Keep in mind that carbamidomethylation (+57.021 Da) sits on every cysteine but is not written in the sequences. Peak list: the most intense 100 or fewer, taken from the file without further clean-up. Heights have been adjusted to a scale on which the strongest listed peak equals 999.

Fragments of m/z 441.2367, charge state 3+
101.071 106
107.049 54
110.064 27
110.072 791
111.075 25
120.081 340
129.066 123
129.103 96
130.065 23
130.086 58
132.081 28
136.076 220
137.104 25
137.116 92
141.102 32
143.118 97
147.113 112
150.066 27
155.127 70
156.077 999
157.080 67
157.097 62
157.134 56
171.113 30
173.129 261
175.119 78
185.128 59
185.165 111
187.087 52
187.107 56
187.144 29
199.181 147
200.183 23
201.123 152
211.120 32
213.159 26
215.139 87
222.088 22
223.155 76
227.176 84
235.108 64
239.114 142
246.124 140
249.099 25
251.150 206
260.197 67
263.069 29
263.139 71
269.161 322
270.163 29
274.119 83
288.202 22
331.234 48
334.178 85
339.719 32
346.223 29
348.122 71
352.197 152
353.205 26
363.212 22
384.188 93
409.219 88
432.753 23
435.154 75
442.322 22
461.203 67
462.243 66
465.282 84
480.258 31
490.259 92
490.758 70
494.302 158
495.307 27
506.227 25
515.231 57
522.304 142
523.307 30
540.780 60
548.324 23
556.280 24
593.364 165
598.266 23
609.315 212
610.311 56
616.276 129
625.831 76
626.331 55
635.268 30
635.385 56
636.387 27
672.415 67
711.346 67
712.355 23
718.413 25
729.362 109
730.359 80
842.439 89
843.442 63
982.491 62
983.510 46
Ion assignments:
- a2, 101.071
- imm H, 110.072
- imm H isotope, 111.075
- b2, 129.066
- y1, 156.077
- y1 isotope, 157.080
- y2-H2O, 251.150
- y2, 269.161
- y2 isotope, 270.163
- int(TMD), 348.122
- int(LTH), 352.197
- y3, 384.188
- int(GLTH), 409.219
- int(ITMD), 461.203
- b5-H2O, 462.243
- int(LTHI), 465.282
- b5, 480.258
- y8²⁺, 490.259
- y8²⁺ isotope, 490.758
- y4, 515.231
- y9²⁺, 540.780
- y5-H2O, 598.266
- y5, 616.276
- y11²⁺, 625.831
- y11²⁺ isotope, 626.331
- y6-H2O, 711.346
- y6-H2O isotope, 712.355
- y6, 729.362
- y6 isotope, 730.359
- y7, 842.439
- y7 isotope, 843.442
Candidates, best first:
  AGLTHIITMDLH [90%]
  AGLTHLITMDLH [10%]
I/L variants: identical fragment masses.
Mods: none; Elemental formula: C58H96N16O17S; Mass error: +1.7 ppm; Observed mass: 1320.688 Da

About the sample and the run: The analysed material came from Homo sapiens. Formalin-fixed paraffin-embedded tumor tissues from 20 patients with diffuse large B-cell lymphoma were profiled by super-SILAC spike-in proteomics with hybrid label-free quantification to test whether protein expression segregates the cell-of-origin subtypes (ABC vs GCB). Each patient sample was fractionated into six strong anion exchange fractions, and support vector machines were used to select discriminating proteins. Recorded for this sample: material: formalin-fixed paraffin-embedded tumor tissue; clinical group: diffuse large B-cell lymphoma; mixed: patient tumor and super-SILAC cell line standard; extract: tryptic peptides, strong anion exchange fractionation. For these spectra the fragmentation method was HCD.